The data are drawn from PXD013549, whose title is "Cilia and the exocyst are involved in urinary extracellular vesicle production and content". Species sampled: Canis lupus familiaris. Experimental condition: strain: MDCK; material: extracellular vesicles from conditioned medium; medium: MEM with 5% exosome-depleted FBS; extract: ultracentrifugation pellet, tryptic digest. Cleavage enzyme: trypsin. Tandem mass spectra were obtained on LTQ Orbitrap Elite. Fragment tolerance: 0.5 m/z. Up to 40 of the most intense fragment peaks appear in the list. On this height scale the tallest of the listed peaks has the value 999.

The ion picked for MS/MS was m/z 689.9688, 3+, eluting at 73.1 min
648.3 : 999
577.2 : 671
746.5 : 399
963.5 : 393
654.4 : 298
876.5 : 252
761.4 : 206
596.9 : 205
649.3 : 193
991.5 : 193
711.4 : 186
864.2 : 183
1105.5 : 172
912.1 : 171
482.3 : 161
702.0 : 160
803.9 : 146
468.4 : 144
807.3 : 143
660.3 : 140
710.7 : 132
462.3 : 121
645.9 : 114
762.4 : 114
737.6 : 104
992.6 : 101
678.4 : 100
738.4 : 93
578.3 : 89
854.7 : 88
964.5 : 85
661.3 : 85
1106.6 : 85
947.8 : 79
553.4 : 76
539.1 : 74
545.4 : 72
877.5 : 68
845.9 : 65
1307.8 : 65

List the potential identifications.
GDRSEDFGVNDDLADTDAR
Conf.: 99%
Could also be: none in contention

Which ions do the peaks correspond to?
y4+ at 462.3, b9++ at 482.3, b10++ at 539.1, b5+ at 545.4, y10++ at 553.4, y5+ at 577.2, y5+ isotope at 578.3, b11++ at 596.9, y6+ at 648.3, y6+ isotope at 649.3, b12++ at 654.4, b6+ at 660.3, b13-H2O++ at 702.0, b13++ at 710.7, b14++ at 746.5, y7+ at 761.4, b15++ at 803.9, b7+ at 807.3, b16++ at 854.7, b8+ at 864.2, y8+ at 876.5, y8+ isotope at 877.5, b17++ at 912.1, b18++ at 947.8, b9+ at 963.5, b9+ isotope at 964.5, y9+ at 991.5, y9+ isotope at 992.6, y10+ at 1105.5, y10+ isotope at 1106.6

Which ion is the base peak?
mz=648.3; ion=y6+; description=the last 6 residues (ADTDAR), charge 1+

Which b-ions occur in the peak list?
b5, b6, b7, b8, b9, b10, b11, b12, b13, b14, b15, b16, b17 and b18.

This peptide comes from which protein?
Annexin (A0A8C0Q5K3), residues 208 to 226 (not unique: other genes encoding it, 1).